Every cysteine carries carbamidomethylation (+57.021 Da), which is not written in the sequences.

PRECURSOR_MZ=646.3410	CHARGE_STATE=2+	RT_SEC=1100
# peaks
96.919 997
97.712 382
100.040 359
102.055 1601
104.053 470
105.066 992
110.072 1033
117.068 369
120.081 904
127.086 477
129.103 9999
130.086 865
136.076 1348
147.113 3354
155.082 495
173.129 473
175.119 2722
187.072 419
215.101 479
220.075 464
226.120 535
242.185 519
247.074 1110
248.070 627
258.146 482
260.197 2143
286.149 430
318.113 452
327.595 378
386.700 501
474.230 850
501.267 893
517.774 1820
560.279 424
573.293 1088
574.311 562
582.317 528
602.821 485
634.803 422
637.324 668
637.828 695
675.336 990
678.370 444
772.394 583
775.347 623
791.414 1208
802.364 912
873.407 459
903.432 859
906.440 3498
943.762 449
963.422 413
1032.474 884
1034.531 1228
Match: SGLKDSSVEELK
Probability correct: 99%
Lower-ranked matches: -
Elemental formula: C54H94N14O22
Precursor mass error: +0.6 ppm
Intensity explained: 61%
Backbone bonds with an ion: 9 of 11
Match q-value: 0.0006
Source protein: RNA polymerase II-associated protein 3 (RPAP3, Q9H6T3)
Protein positions: 649-660
Observed mass: 1290.667 Da
Order taken from the database: V8-E9
Fragment annotation: 102.055 (E immonium), 117.068 (a2), 129.103 (y1-H2O), 130.086 (y1-NH3), 147.113 (y1), 242.185 (y2-H2O), 258.146 (b3), 260.197 (y2), 501.267 (b5), 517.774 (y9^2), 573.293 (b11^2), 574.311 (y10^2), 602.821 (y11^2), 637.324 (parent-H2O^2), 637.828 (parent-NH3^2), 675.336 (b7), 791.414 (y7), 903.432 (b9), 906.440 (y8), 1032.474 (b10), 1034.531 (y9)
Likely interfering peptide: MDATANDVPSDR (2+), giving 175.119 (y1), 247.074 (b2), 318.113 (b3), 474.230 (y4), 802.364 (y7), 873.407 (y8)

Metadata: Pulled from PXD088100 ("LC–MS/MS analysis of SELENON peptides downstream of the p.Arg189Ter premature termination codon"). organism=Homo sapiens. Recorded for this sample: strain: HEK293; material: cultured cells; genotype: expressing wild-type SELENON (FLAG-tagged); treatment: sodium selenite; dose: 1 µM; extract: FLAG immunoprecipitation, gel-separated. The enzyme used for digestion was trypsin. MS2 spectra: HCD, acquired on Q Exactive.